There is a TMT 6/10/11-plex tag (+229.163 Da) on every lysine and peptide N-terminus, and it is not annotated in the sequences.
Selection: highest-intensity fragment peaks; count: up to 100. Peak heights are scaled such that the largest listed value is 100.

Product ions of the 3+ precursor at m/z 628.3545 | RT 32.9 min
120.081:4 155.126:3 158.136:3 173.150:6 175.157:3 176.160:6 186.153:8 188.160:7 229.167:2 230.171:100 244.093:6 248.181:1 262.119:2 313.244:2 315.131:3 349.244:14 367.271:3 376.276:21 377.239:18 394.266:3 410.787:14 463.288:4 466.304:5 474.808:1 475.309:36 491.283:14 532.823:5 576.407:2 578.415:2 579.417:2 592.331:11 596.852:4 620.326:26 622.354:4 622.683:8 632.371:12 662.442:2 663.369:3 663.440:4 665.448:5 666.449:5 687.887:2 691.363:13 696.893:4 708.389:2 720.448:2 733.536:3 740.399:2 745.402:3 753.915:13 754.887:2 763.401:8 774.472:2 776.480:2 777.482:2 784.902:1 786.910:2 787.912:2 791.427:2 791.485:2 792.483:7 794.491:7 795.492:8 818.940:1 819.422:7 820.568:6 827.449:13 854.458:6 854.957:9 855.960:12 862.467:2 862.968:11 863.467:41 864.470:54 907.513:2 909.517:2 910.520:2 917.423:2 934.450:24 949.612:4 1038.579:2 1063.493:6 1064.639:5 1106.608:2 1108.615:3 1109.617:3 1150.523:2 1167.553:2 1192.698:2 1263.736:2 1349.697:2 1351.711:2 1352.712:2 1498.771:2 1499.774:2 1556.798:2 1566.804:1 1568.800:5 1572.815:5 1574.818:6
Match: FNEAQDESKK (confidence 99%)
Monoisotopic mass: 1882.0405 Da | Precursor mass error: +0.6 ppm | Explained intensity: 57% | Cleavages seen: 9 of 9 | Observed mass: 1882.042 Da | Order not fixed by the main ion series: none
Interpreted peaks: [(120.08, "Imm-F"), (230.17, "cleaved tag"), (244.09, "int. NE"), (315.13, "int. NEA"), (349.24, "a(1)"), (367.27, "y(2)++"), (376.28, "y(1)"), (377.24, "b(1)"), (410.79, "y(3)++"), (463.29, "a(2)"), (466.30, "y(4)-H2O++"), (475.31, "y(4)++"), (491.28, "b(2)"), (532.82, "y(5)++"), (592.33, "a(3)"), (596.85, "y(6)++"), (620.33, "b(3)"), (622.35, "precursor-H2O+++"), (622.68, "precursor-NH3+++"), (632.37, "y(7)++"), (663.37, "a(4)"), (687.89, "y(8)-H2O++"), (691.36, "b(4)"), (696.89, "y(8)++"), (733.54, "y(2)"), (753.92, "y(9)++"), (791.43, "a(5)"), (819.42, "b(5)"), (820.57, "y(3)"), (917.42, "b(6)-NH3"), (934.45, "b(6)"), (949.61, "y(4)"), (1063.49, "b(7)"), (1064.64, "y(5)"), (1150.52, "b(8)"), (1192.70, "y(6)"), (1263.74, "y(7)")]

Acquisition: Species sampled: Drosophila melanogaster. Conditions of this sample: run type: fraction series; strain: w1118; material: thorax (skeletal muscle), male; mixed conditions: age 1 week and 8 weeks; fraction: 14. The enzyme used for digestion was trypsin. How were the spectra acquired? On Orbitrap Fusion, using HCD.